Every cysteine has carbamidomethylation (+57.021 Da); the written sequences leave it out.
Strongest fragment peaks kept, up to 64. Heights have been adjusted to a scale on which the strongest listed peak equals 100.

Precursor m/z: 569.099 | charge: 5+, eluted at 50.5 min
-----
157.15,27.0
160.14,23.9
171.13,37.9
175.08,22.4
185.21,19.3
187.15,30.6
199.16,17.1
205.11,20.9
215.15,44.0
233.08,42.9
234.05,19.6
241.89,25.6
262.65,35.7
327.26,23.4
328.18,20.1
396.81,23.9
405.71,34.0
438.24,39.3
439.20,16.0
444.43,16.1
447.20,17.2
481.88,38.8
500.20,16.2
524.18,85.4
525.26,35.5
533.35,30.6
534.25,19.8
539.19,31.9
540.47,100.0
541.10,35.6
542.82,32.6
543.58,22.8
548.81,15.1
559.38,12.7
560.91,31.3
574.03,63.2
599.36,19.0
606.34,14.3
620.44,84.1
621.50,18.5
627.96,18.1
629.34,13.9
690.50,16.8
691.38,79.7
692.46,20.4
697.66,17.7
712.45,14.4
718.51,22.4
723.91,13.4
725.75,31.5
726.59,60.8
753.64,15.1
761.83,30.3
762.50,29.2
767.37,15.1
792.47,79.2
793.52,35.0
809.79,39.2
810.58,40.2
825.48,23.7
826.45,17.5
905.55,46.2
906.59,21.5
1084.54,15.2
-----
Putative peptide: VVQLAGEAGIALTPAGATHPYGKDPHDR (90%)
Intensity explained: 30%; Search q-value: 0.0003; Observed mass: 2840.459 Da; Order not fixed by the main ion series: L4-G9, I10-L12, A15-H19, P20-G22, K23-D24, P25-D27
Ion assignments:
175.08 y_1 +R
524.18 y_4 +PHD
262.65 y_4 2+
767.37 y_6 +KD
1084.54 y_9 +PYG
542.82 y_9 2+
761.83 y_14 2+
809.79 y_15 2+ +P
540.47 y_15 3+
574.03 y_16 3+ +T
199.16 b_2 +VV
327.26 b_3 +Q
825.48 b_9
157.15 y_1-H2O
171.13 a_2
525.26 y_4 iso1

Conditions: Sampled organism(s): Methylorubrum extorquens PA1. Recorded for this sample: strain: PA1; material: bacterial cells. Digestion enzyme: trypsin. Acquisition details: instrument Orbitrap Fusion, fragmentation HCD. MS2 resolution: low (0.5 m/z tolerance).